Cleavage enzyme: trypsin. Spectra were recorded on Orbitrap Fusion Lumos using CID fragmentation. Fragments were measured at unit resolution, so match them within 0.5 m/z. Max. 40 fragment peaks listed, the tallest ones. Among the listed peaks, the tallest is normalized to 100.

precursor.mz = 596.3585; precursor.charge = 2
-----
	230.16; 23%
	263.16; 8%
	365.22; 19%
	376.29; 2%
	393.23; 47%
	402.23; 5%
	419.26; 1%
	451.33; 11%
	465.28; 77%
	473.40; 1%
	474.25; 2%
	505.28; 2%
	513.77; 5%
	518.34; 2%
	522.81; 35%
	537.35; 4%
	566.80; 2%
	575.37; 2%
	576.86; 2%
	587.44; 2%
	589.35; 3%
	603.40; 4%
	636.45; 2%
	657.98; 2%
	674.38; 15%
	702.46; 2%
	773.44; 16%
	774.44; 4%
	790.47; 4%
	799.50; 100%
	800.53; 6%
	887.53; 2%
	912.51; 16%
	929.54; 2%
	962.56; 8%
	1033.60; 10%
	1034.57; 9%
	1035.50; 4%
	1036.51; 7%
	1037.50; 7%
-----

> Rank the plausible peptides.
[TMT6plex]-YPLAVRPF (prob. 0.99)

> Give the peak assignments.
y2 (263.16); a1 (365.22); b1 (393.23); y3-NH3 (402.23); y3 (419.26); b6(2+) (465.28); b7(2+) (513.77); a3 (575.37); precursor-H2O(2+) (587.44); y5 (589.35); b3 (603.40); b4 (674.38); b5 (773.44); b5 isotope (774.44); y7 (799.50); y7 isotope (800.53); b6-NH3 (912.51); b6 (929.54)

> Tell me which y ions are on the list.
y2, y3, y5 and y7.